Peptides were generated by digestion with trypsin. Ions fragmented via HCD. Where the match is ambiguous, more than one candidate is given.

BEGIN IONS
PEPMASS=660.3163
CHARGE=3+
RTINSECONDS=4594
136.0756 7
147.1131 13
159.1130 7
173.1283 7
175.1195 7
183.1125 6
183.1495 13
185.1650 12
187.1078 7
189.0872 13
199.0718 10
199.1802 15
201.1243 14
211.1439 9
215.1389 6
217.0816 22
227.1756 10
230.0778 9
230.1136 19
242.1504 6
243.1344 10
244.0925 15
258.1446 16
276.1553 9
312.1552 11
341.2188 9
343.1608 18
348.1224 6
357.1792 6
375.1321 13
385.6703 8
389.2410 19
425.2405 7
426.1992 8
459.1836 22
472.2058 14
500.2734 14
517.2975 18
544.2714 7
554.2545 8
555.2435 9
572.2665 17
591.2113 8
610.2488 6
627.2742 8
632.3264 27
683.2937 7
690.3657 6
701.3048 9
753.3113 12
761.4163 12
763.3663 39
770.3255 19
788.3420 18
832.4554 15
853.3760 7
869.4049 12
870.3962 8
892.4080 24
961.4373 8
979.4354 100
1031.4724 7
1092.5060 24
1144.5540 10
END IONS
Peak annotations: 979.4354 -> y8; 763.3663 -> y6; 632.3264 -> y5; 892.4080 -> y7; 217.0816 -> internal-ES; 459.1836 -> b4; 389.2410 -> y3; 770.3255 -> b7-H2O; 230.1136 -> b2; 788.3420 -> b7; 517.2975 -> y4; 343.1608 -> internal-NDL; 572.2665 -> b5; 258.1446 -> y2-H2O; 244.0925 -> internal-DQ; 500.2734 -> y4-NH3; 472.2058 -> internal-NDLE; 201.1243 -> internal-IS; 189.0872 -> internal-ES-CO; 147.1131 -> y1; 375.1321 -> internal-MDQ; 869.4049 -> b8-H2O; 199.0718 -> internal-ES-H2O; 243.1344 -> internal-LE; 230.0778 -> internal-ND; 276.1553 -> y2; 701.3048 -> b6; 555.2435 -> b5-NH3; 554.2545 -> b5-H2O; 961.4373 -> y8-H2O; 173.1283 -> internal-IS-CO; 187.1078 -> internal-SV; 159.1130 -> internal-SV-CO; 683.2937 -> b6-H2O; 544.2714 -> a5; 348.1224 -> internal-SEM; 183.1125 -> internal-IS-H2O; 357.1792 -> internal-DQL; 215.1389 -> internal-LE-CO; 242.1504 -> internal-QL
Candidate: TQNDLESVISEMDQLEK
Assignment confidence: 0.99
PTMs: none
Chemical formula: C81H135N21O34S
Monoisotopic mass: 1977.9201 Da
Precursor error: +3.5 ppm
Bond coverage: 13 of 16
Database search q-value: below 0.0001
Order taken from the database: T1-Q2, N3-D4, V8-I9
Apparently also in the isolation window: VDEFKPEDALPIVDQLAANTNTLK, 4+, precursor 661.10. Ions: 761.4163 -> y7; 832.4554 -> y8; 1031.4724 -> b9; 1144.5540 -> b10